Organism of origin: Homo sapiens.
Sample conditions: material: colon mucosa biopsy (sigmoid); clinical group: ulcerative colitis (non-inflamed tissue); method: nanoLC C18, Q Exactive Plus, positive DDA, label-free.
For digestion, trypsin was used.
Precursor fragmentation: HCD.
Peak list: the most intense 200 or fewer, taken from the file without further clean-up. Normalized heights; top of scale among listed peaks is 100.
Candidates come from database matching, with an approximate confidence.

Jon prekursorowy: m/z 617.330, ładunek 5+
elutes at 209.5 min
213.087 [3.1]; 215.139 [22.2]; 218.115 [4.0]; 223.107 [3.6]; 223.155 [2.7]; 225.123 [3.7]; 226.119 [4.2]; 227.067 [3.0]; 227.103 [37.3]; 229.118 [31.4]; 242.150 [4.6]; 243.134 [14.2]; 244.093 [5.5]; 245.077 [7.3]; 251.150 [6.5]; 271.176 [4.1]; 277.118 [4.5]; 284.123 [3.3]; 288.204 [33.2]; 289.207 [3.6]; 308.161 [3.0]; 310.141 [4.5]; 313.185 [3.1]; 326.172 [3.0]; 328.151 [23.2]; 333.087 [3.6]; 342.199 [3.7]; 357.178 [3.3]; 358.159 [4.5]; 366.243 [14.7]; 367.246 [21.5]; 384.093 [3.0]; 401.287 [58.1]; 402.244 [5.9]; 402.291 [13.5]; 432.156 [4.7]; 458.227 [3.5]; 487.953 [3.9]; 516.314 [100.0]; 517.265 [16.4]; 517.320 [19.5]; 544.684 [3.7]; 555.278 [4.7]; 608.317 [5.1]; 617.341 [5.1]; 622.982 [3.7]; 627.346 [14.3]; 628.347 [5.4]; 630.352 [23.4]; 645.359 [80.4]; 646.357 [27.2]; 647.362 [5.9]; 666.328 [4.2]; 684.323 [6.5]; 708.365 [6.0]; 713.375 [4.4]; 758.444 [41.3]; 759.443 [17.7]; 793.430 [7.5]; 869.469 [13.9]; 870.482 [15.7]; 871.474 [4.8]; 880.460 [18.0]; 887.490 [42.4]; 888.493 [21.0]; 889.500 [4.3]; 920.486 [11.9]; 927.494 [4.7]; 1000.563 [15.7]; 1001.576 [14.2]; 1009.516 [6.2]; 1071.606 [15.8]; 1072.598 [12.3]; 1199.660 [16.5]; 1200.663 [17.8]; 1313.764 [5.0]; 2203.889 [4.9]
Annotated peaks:
288.204	y2
401.287	y3
516.314	y4
645.359	y5
758.444	y6
887.490	y7
1000.563	y8
1071.606	y9
1199.660	y10
229.118	b2
326.172	b3
271.176	y2-NH3
627.346	y5-H2O
869.469	y7-H2O
308.161	b3-H2O
215.139	TL internal
223.155	LH-CO internal
225.123	EL-H2O internal
227.067	ED-H2O internal
227.103	PE internal
242.150	IQ internal
243.134	EL internal
244.093	NE internal
245.077	ED internal
251.150	LH internal
310.141	PET-H2O internal
313.185	IQA internal
328.151	PET internal
357.178	LNE internal
358.159	LED internal
458.227	ETLN internal
555.278	PETLN internal
684.323	PETLNE internal
289.207	y2 isotope
402.291	y3 isotope
517.320	y4 isotope
628.347	y5-H2O isotope
646.357	y5 isotope
647.362	y5 2nd isotope
759.443	y6 isotope
888.493	y7 isotope
889.500	y7 2nd isotope
1200.663	y10 isotope
Best candidate: DLPETLNELHLDHNKIQAIELEDLLR as its M+1 isotope
Est. probability: 45%
Next best: DLPETLN[Deamidated]ELHLDHNKIQAIELEDLLR - 20%; DLPETLNELHLDHN[Deamidated]KIQAIELEDLLR - 20%; DLPETLNELHLDHNKIQ[Deamidated]AIELEDLLR - 10%
Organism: Homo sapiens; Neutral mass: 3081.614 Da (M+1 peak)